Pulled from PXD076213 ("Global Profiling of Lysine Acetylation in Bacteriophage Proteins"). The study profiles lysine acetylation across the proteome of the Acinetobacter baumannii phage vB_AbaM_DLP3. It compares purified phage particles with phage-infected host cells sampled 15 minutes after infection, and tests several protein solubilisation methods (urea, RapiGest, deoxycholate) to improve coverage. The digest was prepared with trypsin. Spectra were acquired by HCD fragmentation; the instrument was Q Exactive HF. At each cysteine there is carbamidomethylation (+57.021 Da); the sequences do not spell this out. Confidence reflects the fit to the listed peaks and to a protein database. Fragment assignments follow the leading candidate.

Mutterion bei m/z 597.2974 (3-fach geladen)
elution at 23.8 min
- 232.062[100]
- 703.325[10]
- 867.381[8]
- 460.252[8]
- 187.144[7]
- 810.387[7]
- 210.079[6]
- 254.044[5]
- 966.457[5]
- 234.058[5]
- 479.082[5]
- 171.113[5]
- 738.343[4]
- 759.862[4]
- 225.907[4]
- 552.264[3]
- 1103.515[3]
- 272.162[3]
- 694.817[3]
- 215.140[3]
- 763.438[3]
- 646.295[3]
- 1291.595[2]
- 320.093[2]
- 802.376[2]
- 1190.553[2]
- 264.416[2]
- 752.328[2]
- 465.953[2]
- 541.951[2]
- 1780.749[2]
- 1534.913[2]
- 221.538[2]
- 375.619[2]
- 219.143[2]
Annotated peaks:
- y12++, 703.325
- y7, 867.381
- y4, 460.252
- y14++, 810.387
- y8, 966.457
- b2, 171.113
- y6, 738.343
- y13++, 759.862
- y9++, 552.264
- y9, 1103.515
- b3, 272.162
- y12-NH3++, 694.817
- y11++, 646.295
- y11, 1291.595
- y10, 1190.553
Best match: GITINTSHVEYDSPTR
Reliability: almost certain, 99%
Other candidates: -
Modified residues: none
Elemental formula: C76H120N22O28
Calculated monoisotopic mass: 1788.8642 Da
Intensity explained: 31%